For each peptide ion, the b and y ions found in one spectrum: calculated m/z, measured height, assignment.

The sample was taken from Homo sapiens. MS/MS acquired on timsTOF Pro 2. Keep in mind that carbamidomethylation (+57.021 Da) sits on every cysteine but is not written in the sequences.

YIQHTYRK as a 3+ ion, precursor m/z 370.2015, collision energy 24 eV
'303.214','30.44' <y2>
'322.164','63.04' <b5++>
'352.696','54.35' <y5++>
'466.277','100.00' <y3>
'567.325','56.54' <y4>
'704.384','45.65' <y5>
'832.442','21.74' <y6>

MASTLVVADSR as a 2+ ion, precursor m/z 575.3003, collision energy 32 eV
'262.151','32.86' <y2>
'290.117','71.44' <b3>
'448.215','30.00' <y4>
'547.283','41.43' <y5>
'603.317','100.00' <b6>
'646.352','64.31' <y6>
'759.436','31.42' <y7>
'947.516','39.99' <y9>
'1018.553','17.14' <y10>

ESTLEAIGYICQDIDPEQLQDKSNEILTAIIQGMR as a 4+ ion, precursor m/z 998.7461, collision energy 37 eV
'306.159','60.69' <y2>
'363.181','71.44' <y3>
'394.726','35.72' <y7++>
'445.250','100.00' <y8++>
'491.239','66.65' <y4>
'501.792','32.15' <y9++>
'604.324','95.21' <y5>
'631.293','95.21' <b6>
'717.408','80.96' <y6>
'744.377','94.04' <b7>
'788.445','95.21' <y7>
'801.399','46.44' <b8>
'889.492','27.39' <y8>
'964.462','25.00' <b9>
'1002.576','13.10' <y9>
'1077.546','42.85' <b10>
'1142.602','51.17' <y20++>
'1200.115','29.76' <y21++>
'1314.171','15.48' <y23++>
'1458.215','11.90' <y25++>
'1495.700','59.52' <b26++>
'1552.242','14.28' <b27++>
'1593.746','89.31' <b14>

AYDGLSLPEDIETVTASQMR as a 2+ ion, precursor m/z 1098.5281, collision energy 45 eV
'520.240','10.78' <b5>
'521.250','49.02' <y4>
'592.287','59.81' <y5>
'607.272','24.51' <b6>
'693.335','31.37' <y6>
'720.356','97.07' <b7>
'792.403','47.07' <y7>
'893.451','45.09' <y8>
'946.452','24.51' <b9>
'1022.494','43.14' <y9>
'1135.578','61.77' <y10>
'1379.647','19.60' <y12>
'1404.653','60.79' <b13>
'1476.700','100.00' <y13>
'1503.721','21.57' <b14>
'1589.784','9.80' <y14>
'1676.816','9.80' <y15>

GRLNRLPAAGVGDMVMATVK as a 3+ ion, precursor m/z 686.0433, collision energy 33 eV
'347.229','42.70' <y3>
'418.266','66.31' <y4>
'503.799','24.72' <b10++>
'549.307','46.07' <y5>
'553.333','30.35' <b11++>
'639.357','70.80' <b13++>
'648.375','66.31' <y6>
'704.878','100.00' <b14++>
'754.412','50.59' <b15++>
'819.932','28.10' <b16++>
'855.451','23.60' <b17++>
'865.458','33.72' <y17++>
'905.974','50.59' <b18++>
'951.464','13.49' <y9>
'955.509','13.49' <b19++>
'1050.532','31.47' <y10>
'1107.554','28.10' <y11>
'1346.681','13.49' <y14>

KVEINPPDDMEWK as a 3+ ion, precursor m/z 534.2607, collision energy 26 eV
'333.192','30.71' <y2>
'357.213','61.43' <b3>
'460.695','59.03' <y7++>
'470.297','32.28' <b4>
'509.221','100.00' <y8++>
'566.242','38.57' <y9++>
'584.340','35.42' <b5>
'593.275','36.23' <y4>
'681.393','63.77' <b6>
'708.302','38.57' <y5>
'823.329','9.45' <y6>
'920.382','81.10' <y7>
'1017.435','7.87' <y8>

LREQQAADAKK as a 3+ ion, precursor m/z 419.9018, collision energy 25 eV
'270.192','13.33' <b2>
'363.698','100.00' <b6++>
'399.235','74.66' <b3>
'461.272','36.01' <y4>
'527.294','52.00' <b4>
'532.309','74.66' <y5>
'655.352','53.32' <b5>

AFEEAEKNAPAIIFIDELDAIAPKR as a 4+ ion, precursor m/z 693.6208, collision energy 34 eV
'328.216','37.18' <y6++>
'400.267','100.00' <y3>
'471.304','88.48' <y4>
'564.306','14.10' <y10++>
'584.388','100.00' <y5>
'620.848','58.98' <y11++>
'655.425','38.45' <y6>
'692.859','42.31' <b13++>
'694.383','50.00' <y12++>
'770.452','32.06' <y7>
'807.467','34.62' <y14++>
'842.985','33.33' <y15++>
'1012.579','14.10' <y9>
'1240.690','30.76' <y11>
'1387.758','14.10' <y12>

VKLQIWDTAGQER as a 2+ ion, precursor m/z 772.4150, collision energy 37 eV
'341.255','88.13' <b3>
'469.313','39.48' <b4>
'489.242','65.77' <y4>
'560.279','75.00' <y5>
'582.397','15.78' <b5>
'661.326','56.59' <y6>
'768.477','14.48' <b6>
'776.353','53.96' <y7>
'883.504','30.27' <b7>
'962.433','100.00' <y8>
'1055.588','14.48' <b9>
'1075.517','46.04' <y9>
'1203.575','60.55' <y10>
'1240.668','14.48' <b11>
'1316.659','13.16' <y11>
'1369.711','40.80' <b12>

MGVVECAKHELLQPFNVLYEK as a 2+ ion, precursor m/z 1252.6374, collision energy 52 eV
'552.303','100.00' <y4>
'747.316','60.55' <b7>
'1250.678','78.96' <y10>
'1254.597','34.20' <b11>
'1495.740','34.20' <b13>

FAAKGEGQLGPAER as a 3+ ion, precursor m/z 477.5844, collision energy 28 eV
'290.150','53.27' <b3>
'304.162','15.98' <y2>
'375.199','71.00' <y3>
'418.245','34.91' <b4>
'472.251','81.05' <y4>
'475.266','33.13' <b5>
'529.273','100.00' <y5>
'571.302','30.76' <y11++>
'604.309','5.92' <b6>
'606.820','77.54' <y12++>
'642.339','15.98' <y13++>
'642.357','73.39' <y6>
'661.330','28.39' <b7>
'789.389','14.79' <b8>
'827.437','18.35' <y8>
'1013.501','33.72' <y10>

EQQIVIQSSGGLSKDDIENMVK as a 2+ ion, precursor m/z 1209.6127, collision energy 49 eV
'377.222','51.07' <y3>
'491.265','100.00' <y4>
'499.251','42.55' <b4>
'598.320','100.00' <b5>
'711.404','95.75' <b6>
'733.391','93.60' <y6>
'848.418','87.26' <y7>
'1178.572','25.54' <y10>
'1327.685','63.82' <b13>
'1492.731','31.91' <y14>
'1579.763','70.21' <y15>

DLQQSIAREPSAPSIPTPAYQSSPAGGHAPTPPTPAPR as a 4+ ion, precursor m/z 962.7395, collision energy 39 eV
'467.261','39.01' <y9++>
'485.235','26.83' <b4>
'521.270','82.91' <b9++>
'571.309','73.19' <y11++>
'572.267','63.43' <b5>
'613.312','100.00' <b11++>
'648.831','56.10' <b12++>
'697.357','53.66' <b13++>
'735.415','84.13' <y7>
'755.892','57.32' <y16++>
'756.389','46.34' <b7>
'797.415','70.75' <b15++>
'799.408','76.81' <y17++>
'912.490','13.42' <b8>
'933.515','34.16' <y9>
'1029.014','51.22' <y21++>
'1041.532','39.01' <b9>
'1128.064','97.56' <y23++>
'1184.606','86.57' <y24++>
'1225.617','12.19' <b11>
'1276.648','28.05' <y26++>
'1296.654','15.86' <b12>
'1326.691','15.86' <y14>
'1423.744','45.12' <y15>
'1480.739','43.90' <b14>
'1593.823','12.19' <b15>